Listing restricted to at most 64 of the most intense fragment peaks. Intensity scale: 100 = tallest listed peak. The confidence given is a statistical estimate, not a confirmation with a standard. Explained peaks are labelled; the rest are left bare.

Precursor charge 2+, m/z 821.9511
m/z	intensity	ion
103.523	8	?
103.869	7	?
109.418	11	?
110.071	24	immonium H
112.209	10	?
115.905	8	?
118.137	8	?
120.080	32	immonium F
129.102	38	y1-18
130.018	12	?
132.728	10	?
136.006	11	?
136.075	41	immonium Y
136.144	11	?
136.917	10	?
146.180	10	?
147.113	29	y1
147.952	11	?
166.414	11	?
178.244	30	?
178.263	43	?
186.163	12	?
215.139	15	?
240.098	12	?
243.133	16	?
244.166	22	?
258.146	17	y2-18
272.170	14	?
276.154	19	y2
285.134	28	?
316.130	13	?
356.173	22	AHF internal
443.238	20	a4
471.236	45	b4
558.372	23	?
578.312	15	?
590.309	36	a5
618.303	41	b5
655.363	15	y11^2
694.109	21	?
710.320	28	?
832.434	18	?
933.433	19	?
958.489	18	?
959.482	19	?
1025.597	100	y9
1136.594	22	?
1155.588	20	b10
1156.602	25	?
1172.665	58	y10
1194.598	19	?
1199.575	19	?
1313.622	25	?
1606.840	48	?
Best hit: VYAHFPINVNIVEK
P(correct): 90%
Alternatives: none in contention
Formula: C78H119N19O20 | Monoisotopic mass: 1641.8879 Da | Precursor error: -0.1 ppm | Matched intensity: 46% | Cleavages seen: 6 of 13 | Observed mass: 1641.888 Da | Termini: one end was not made by the enzyme | Residues whose order the peaks leave open: V1-A3, P6-N10, I11-V12

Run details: Conditions of this sample: organism: Saccharomyces cerevisiae. Protease: trypsin. For these spectra the fragmentation method was HCD.